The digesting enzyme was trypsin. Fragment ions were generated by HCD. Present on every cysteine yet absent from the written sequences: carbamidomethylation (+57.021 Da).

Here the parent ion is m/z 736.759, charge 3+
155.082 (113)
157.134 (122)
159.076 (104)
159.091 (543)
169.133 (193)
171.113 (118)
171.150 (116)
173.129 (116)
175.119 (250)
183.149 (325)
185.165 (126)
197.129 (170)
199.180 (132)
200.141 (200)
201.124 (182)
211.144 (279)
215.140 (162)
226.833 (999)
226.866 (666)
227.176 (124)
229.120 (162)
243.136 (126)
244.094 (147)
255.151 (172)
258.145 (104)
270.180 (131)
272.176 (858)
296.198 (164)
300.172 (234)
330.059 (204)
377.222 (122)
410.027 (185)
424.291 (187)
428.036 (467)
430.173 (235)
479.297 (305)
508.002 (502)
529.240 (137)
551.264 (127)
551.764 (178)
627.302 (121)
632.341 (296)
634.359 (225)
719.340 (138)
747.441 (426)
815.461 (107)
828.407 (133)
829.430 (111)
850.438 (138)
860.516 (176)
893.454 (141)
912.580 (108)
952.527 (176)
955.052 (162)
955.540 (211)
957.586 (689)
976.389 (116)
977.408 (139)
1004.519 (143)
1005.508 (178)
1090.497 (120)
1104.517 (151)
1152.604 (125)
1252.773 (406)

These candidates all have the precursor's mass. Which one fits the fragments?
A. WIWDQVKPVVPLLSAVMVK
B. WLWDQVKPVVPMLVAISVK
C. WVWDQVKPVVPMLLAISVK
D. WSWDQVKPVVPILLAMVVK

A
Matched b and y ion counts: 11 for A, 8 for B, 0 for C and 1 for D.

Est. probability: 0.99
Annotation: 159.091 (Imm-W), 258.145 (internal SAV), 272.176 (a2), 296.198 (internal PVV), 300.172 (b2), 377.222 (y3), 424.291 (internal VKPV), 430.173 (internal WDQ), 479.297 (y9^2), 529.240 (internal WDQV), 634.359 (y6), 747.441 (y7), 828.407 (b6), 860.516 (y8), 955.052 (y17^2), 957.586 (y9), 1152.604 (b9), 1252.773 (y12)